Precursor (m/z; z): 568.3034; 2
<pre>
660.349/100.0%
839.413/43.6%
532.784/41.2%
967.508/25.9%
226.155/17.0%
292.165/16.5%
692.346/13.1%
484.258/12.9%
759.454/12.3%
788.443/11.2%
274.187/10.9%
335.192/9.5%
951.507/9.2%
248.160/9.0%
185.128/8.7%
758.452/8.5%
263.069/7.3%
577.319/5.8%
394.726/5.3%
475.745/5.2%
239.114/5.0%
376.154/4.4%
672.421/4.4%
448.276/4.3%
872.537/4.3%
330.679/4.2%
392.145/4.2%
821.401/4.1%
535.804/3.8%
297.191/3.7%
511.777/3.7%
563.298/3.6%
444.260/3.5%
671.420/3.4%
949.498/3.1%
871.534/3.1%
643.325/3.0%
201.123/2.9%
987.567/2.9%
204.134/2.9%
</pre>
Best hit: APKFDELSTK
Certainty: 0.99
Chemical formula: C51H82N12O17
Calculated monoisotopic mass: 1134.5921 Da
Mass error: +0.1 ppm
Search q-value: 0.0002
Source protein: ATP synthase subunit beta 2 (atpD2, Q8KAC9)
Specificity: one end was not made by the enzyme
Marked peaks: 201.123 internal LS, 226.155 internal PK, 248.160 y2, 297.191 b3, 335.192 y3, 392.145 internal FDE, 444.260 b4, 448.276 y4, 475.745 y8-NH3^2, 484.258 y8^2, 532.784 y9^2, 577.319 y5, 692.346 y6, 821.401 y7-H2O, 839.413 y7, 949.498 y8-H2O, 967.508 y8

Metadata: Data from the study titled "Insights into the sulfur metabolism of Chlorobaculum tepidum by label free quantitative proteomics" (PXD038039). The sample material stems from Chlorobaculum tepidum TLS. Sample conditions: material: whole cell lysate; time: 40 hours post incubation. Protease: trypsin. MS/MS fragmentation: HCD.